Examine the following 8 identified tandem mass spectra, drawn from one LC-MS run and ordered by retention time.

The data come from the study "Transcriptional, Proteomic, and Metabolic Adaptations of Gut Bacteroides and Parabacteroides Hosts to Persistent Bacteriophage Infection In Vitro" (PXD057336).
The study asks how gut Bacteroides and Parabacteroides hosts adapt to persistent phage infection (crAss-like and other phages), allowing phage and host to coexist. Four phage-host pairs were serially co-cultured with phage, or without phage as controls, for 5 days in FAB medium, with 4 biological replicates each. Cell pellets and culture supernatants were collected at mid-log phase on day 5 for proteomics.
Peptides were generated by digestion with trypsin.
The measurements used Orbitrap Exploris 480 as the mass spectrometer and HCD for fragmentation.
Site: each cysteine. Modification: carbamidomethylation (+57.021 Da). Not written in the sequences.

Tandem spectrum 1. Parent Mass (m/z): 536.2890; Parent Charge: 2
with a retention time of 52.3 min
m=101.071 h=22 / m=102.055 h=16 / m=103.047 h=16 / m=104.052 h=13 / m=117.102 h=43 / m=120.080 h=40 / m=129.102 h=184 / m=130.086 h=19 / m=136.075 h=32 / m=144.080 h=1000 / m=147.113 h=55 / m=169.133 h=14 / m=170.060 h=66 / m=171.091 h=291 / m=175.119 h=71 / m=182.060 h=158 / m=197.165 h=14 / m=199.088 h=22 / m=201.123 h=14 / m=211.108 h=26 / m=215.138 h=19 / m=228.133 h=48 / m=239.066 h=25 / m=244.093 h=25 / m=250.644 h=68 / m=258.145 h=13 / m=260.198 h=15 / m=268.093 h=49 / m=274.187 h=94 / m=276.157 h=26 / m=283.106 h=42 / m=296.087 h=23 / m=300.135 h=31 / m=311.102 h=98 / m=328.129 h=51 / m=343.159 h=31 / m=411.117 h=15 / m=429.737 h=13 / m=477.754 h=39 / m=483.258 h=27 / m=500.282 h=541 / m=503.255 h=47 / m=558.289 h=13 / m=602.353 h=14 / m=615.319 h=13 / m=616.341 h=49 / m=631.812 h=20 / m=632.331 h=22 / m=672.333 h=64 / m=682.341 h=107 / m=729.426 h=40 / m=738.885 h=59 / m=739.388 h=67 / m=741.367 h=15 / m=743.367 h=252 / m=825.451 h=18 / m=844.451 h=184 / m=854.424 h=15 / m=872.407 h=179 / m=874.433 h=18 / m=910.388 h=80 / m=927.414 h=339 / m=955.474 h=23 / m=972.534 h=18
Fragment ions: {"y1": 175.119, "y4": 503.255, "y5": 616.341, "y6": 729.426, "y7": 844.451, "b2": 228.133, "b3": 343.159, "y8-NH3": 955.474, "y8-H2O²⁺": 477.754, "b2-NH3": 211.108, "imm Q": 101.071, "imm E": 102.055}
Best candidate: VQDLLEQAR
Estimated probability: 0.90
Molecular formula: C45H78N14O16

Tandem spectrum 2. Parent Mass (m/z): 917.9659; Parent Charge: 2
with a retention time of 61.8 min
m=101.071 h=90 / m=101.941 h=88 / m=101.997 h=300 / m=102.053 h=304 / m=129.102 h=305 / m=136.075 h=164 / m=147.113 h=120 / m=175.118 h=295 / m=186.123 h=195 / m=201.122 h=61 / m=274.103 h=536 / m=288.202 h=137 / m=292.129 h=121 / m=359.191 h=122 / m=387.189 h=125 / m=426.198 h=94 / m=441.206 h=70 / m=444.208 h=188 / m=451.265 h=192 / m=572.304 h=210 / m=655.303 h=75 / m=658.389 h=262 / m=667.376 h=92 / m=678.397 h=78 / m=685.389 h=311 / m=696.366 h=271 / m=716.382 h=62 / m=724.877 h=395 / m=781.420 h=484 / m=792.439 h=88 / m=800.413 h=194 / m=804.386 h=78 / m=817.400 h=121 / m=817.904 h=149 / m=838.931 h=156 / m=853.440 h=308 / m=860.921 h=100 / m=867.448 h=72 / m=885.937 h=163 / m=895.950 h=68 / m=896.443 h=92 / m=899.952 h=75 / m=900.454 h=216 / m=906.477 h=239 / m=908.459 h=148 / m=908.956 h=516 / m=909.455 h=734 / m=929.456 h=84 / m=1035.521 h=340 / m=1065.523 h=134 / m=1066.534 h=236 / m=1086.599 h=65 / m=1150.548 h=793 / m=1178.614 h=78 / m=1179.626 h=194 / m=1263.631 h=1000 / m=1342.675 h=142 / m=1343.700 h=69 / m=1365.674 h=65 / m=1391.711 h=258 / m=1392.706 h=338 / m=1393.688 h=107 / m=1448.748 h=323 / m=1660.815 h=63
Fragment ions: {"y1": 175.118, "y2": 288.202, "y3": 451.265, "y5": 678.397, "y6": 792.439, "y7": 906.477, "y8": 1035.521, "y9": 1150.548, "y10": 1263.631, "y11²⁺": 696.366, "y12": 1448.748, "y12²⁺": 724.877, "y13²⁺": 781.420, "y14²⁺": 838.931, "y15²⁺": 867.448, "b3": 274.103, "b4": 387.189, "b5": 444.208, "b6": 572.304, "b7": 685.389, "b8": 800.413, "b9": 929.456, "b15": 1660.815, "b5-H2O": 426.198, "b7-H2O": 667.376, "a4": 359.191, "precursor-H2O²⁺": 908.956, "precursor-NH3²⁺": 909.455, "GK internal": 186.123, "imm Y": 136.075}
Best candidate: TGDLGKLDENNNLYIR
Estimated probability: 0.99
Molecular formula: C78H127N23O28

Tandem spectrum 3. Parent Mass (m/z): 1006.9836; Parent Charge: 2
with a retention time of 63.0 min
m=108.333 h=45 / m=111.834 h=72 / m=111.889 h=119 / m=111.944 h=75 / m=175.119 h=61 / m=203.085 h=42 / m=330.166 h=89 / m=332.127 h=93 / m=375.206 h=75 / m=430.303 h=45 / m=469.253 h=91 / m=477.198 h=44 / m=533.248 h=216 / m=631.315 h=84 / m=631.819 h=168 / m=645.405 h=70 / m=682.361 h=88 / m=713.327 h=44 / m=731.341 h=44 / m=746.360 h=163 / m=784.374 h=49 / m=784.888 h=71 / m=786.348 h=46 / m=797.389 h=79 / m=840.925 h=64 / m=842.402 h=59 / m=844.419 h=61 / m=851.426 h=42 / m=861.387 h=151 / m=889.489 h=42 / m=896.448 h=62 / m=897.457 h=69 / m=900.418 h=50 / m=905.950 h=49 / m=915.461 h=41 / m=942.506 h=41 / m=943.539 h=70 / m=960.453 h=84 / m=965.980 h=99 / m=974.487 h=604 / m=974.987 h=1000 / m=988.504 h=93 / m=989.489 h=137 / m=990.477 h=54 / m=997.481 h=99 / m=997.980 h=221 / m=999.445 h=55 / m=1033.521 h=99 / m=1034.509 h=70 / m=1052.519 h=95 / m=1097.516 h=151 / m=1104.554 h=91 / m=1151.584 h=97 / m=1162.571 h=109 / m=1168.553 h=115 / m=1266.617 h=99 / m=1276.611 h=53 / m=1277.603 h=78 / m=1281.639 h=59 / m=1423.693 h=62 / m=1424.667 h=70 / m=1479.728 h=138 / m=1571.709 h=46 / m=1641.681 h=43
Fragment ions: {"y5": 645.405, "y7": 889.489, "y10": 1162.571, "y11": 1276.611, "y12": 1423.693, "y14²⁺": 842.402, "b3": 330.166, "precursor-CH4SO²⁺": 974.987, "precursor-H2O²⁺": 997.980}
Best candidate: ITDIM[Oxidation]FNGTDEDLRQTK
Estimated probability: 0.90
Molecular formula: C84H137N23O32S
Likely interfering peptide: MAELGTQLAHVDGGVPNM[Oxidation]R, charge 2, m/z 1006.49; its peaks: y1 175.119, b2 203.085, b3 332.127, y4 533.248, b7 731.341, y7 746.360, b8 844.419, y8 861.387, b9 915.461, y9 960.453, b10 1052.519, y10 1097.516, b11 1151.584, y11 1168.553, b12 1266.617, y12 1281.639, b15 1479.728

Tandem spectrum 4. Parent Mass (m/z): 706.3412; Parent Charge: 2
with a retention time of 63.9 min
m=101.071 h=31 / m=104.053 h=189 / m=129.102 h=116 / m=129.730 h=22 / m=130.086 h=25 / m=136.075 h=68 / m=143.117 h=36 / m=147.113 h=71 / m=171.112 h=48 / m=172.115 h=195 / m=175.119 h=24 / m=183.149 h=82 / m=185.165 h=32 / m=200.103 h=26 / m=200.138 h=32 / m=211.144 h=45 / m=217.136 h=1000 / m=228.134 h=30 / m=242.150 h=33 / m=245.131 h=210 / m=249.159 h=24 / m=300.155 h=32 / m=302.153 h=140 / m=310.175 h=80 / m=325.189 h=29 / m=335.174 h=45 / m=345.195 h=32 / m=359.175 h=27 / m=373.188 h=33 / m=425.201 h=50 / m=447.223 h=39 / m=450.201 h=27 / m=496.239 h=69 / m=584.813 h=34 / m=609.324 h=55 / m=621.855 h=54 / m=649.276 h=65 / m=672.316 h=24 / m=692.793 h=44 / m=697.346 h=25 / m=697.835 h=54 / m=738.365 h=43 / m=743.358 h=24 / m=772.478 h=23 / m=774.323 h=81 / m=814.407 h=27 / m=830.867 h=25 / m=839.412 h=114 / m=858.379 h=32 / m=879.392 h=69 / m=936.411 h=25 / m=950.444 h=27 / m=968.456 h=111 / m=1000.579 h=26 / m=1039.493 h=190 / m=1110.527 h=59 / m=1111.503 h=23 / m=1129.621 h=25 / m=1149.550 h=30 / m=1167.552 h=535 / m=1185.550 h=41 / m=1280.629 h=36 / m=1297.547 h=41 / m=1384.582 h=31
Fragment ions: {"y1": 147.113, "y2": 310.175, "y3": 425.201, "y4": 496.239, "y5": 609.324, "y6": 738.365, "y7": 839.412, "y8": 968.456, "y9": 1039.493, "y10": 1110.527, "y11": 1167.552, "y12": 1280.629, "b2": 245.131, "b3": 302.153, "b4": 373.188, "y1-H2O": 129.102, "y1-NH3": 130.086, "y8-H2O": 950.444, "y11-H2O": 1149.550, "a2": 217.136, "a4": 345.195, "IG-CO internal": 143.117, "IG internal": 171.112, "GAA internal": 200.103, "IGA internal": 242.150, "LAD internal": 300.155, "imm M": 104.053, "imm Y": 136.075}
Best candidate: MIGAAETELADYK
Estimated probability: 0.99
Molecular formula: C61H98N14O22S; Protein's organism: Bacteroides intestinalis

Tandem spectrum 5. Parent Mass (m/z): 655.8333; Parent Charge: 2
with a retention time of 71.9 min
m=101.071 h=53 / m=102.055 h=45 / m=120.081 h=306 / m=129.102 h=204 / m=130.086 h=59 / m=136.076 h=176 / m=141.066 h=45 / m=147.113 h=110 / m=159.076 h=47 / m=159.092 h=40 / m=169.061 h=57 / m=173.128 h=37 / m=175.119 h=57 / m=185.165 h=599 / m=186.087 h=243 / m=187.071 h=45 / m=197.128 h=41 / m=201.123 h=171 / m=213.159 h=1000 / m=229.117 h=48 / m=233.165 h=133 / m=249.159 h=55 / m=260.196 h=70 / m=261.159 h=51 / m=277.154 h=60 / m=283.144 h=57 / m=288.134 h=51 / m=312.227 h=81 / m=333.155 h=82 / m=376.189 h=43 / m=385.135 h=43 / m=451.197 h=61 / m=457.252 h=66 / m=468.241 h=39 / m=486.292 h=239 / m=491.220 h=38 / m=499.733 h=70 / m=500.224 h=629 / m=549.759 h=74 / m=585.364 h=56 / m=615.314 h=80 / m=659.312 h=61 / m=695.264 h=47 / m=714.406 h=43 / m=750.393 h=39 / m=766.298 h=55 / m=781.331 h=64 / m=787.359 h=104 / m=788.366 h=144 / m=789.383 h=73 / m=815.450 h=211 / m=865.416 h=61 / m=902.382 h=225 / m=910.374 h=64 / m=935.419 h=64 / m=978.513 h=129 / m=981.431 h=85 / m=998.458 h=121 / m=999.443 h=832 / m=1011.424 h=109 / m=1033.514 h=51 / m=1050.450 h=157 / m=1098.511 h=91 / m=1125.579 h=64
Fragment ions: {"y1": 147.113, "y2": 260.196, "y4": 486.292, "y5": 585.364, "y6": 714.406, "y7": 815.450, "y8": 978.513, "y9": 1125.579, "b2": 186.087, "b3": 333.155, "y1-H2O": 129.102, "y1-NH3": 130.086, "b2-NH3": 169.061, "imm E": 102.055, "imm F": 120.081, "imm Y": 136.076}
Best candidate: ANFYTEVPELK
Estimated probability: 0.99
Molecular formula: C61H91N13O19
Likely interfering peptide: VIVPNGDFYASK, charge 2, m/z 655.34; its peaks: b2 213.159, b3 312.227, y5 615.314, y7 787.359, y9 998.458

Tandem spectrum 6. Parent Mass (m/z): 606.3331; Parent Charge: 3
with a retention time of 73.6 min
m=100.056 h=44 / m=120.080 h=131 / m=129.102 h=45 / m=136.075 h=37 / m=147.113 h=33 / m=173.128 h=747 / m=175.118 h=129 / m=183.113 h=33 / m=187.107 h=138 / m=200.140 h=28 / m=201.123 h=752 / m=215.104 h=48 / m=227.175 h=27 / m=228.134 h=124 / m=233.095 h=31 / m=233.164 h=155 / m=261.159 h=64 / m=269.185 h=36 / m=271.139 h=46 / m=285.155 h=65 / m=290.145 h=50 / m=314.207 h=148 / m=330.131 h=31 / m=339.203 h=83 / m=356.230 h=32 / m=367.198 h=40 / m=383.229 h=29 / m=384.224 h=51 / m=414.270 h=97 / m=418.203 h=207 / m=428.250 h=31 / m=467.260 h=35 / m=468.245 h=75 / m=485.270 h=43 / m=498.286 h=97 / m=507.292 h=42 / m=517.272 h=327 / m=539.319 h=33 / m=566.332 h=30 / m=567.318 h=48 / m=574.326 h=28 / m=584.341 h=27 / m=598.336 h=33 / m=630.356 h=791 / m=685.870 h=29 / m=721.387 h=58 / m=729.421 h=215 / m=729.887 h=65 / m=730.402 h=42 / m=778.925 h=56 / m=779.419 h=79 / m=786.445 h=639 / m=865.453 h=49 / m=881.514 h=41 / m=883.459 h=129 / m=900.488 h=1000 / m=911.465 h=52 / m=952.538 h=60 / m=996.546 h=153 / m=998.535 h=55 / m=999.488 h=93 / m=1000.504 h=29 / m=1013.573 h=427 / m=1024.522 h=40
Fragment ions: {"y1": 175.118, "y5": 574.326, "y9": 998.535, "y13²⁺": 685.870, "y15²⁺": 778.925, "b2": 261.159, "a2": 233.164, "imm F": 120.080}
Best candidate: FIVSSTALSSHLQAISR
Estimated probability: 0.90
Molecular formula: C80H133N23O25

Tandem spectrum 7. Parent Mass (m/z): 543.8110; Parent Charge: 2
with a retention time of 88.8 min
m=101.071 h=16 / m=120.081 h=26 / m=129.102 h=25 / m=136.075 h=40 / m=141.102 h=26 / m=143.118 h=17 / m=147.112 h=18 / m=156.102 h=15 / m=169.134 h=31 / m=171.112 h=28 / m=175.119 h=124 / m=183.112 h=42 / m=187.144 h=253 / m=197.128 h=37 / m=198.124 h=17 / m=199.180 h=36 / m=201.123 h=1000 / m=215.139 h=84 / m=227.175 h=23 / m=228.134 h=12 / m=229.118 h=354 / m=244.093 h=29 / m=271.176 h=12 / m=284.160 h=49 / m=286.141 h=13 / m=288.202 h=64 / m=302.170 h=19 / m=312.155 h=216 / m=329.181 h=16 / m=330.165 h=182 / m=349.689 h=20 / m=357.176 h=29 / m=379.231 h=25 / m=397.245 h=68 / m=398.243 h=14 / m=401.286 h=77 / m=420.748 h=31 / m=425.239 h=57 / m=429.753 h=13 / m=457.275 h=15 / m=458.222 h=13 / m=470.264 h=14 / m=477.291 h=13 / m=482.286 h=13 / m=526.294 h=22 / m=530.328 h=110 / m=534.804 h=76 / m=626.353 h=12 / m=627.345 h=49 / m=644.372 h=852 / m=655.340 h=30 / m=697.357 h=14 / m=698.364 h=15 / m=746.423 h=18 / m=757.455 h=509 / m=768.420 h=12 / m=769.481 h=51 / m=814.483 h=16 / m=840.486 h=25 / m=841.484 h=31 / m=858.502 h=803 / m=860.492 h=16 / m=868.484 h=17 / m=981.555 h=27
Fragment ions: {"y1": 175.119, "y2": 288.202, "y3": 401.286, "y4": 530.328, "y5": 644.372, "y6": 757.455, "y6²⁺": 379.231, "y7": 858.502, "y7²⁺": 429.753, "b2": 229.118, "b3": 330.165, "y2-NH3": 271.176, "y5-NH3": 627.345, "y7-H2O": 840.486, "y7-NH3": 841.484, "y7-H2O²⁺": 420.748, "y8-H2O²⁺": 477.291, "b3-H2O": 312.155, "b4-H2O": 425.239, "a2": 201.123, "a3": 302.170, "precursor-H2O²⁺": 534.804, "LT-CO internal": 187.144, "LT-H2O internal": 197.128, "IL-CO internal": 199.180, "LT internal": 215.139, "IL internal": 227.175, "IN internal": 228.134, "NE internal": 244.093, "TIN internal": 329.181, "INE internal": 357.176, "TINE internal": 458.222}
Best candidate: DLTINEILR
Estimated probability: 0.99
Molecular formula: C47H83N13O16

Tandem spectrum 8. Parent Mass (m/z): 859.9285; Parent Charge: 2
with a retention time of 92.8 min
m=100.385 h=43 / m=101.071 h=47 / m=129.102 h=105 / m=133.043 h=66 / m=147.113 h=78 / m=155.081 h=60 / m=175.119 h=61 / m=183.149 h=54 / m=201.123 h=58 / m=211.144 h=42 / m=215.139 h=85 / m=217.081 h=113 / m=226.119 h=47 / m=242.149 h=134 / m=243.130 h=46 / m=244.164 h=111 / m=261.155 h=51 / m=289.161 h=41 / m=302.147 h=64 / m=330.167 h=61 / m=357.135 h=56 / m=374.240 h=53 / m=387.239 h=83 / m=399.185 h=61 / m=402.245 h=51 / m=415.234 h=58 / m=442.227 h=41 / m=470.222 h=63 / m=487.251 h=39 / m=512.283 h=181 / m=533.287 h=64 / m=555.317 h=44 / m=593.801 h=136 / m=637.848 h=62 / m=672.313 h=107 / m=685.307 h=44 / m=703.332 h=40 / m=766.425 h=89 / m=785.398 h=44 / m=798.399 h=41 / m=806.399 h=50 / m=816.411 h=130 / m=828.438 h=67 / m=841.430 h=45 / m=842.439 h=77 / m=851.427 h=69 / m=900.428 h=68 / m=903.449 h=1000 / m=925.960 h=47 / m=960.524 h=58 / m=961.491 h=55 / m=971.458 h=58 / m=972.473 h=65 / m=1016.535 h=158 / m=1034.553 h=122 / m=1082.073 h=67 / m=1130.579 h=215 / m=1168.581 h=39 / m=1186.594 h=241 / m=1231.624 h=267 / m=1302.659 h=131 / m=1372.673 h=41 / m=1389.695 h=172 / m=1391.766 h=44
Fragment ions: {"y1": 175.119, "y2": 289.161, "y3": 402.245, "y4": 533.287, "y6": 806.399, "y7": 903.449, "y8": 1016.535, "y9": 1130.579, "y10": 1231.624, "y11": 1302.659, "y12": 1389.695, "b2": 217.081, "b3": 330.167, "b7": 703.332, "b8": 816.411, "y12-NH3": 1372.673, "b4-H2O": 399.185, "b5-H2O": 470.222, "b8-H2O": 798.399, "LP-CO internal": 183.149, "IS internal": 201.123, "LP internal": 211.144}
Best candidate: TDISATNLPSWMLNR
Estimated probability: 0.99
Molecular formula: C74H119N21O24S
Likely interfering peptide: IQVDVLDCLGCGNCADICPGNPK, charge 3, m/z 859.05; its peaks: y1 147.113, b2 242.149, y2 244.164, y5 512.283, b5 555.317, y6 672.313, y7 785.398, y8 900.428, y9 971.458